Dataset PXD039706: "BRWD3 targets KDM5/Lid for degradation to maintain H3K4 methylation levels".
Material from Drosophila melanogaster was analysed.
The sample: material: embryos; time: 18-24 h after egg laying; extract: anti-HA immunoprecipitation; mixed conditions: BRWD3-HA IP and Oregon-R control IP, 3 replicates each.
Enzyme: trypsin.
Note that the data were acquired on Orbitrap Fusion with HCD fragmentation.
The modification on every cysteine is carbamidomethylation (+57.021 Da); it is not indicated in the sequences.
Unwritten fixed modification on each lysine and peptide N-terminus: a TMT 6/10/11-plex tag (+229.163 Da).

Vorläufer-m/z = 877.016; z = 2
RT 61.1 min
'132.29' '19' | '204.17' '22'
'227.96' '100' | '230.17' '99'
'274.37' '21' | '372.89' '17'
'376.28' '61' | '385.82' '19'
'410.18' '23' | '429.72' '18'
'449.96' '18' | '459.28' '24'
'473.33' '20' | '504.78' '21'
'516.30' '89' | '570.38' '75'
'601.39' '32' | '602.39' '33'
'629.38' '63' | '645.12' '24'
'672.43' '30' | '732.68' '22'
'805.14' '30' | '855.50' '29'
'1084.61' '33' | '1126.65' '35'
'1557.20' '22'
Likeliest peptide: SAAGLPQLDTPPK
Confidence: 0.99
Explained intensity: 46%; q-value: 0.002; Source protein: Protein outspread (osp, Q27421); Protein positions: 602-614; Measured neutral mass: 1752.017 Da; Residues whose order the peaks leave open: S1-A3, P6-T10
Ion assignments:
- whole tag, 230.17
- b4, 516.30
- y3, 570.38
- b5, 629.38
- y1, 376.28
- a5, 601.39
- b3, 459.28
- y2, 473.33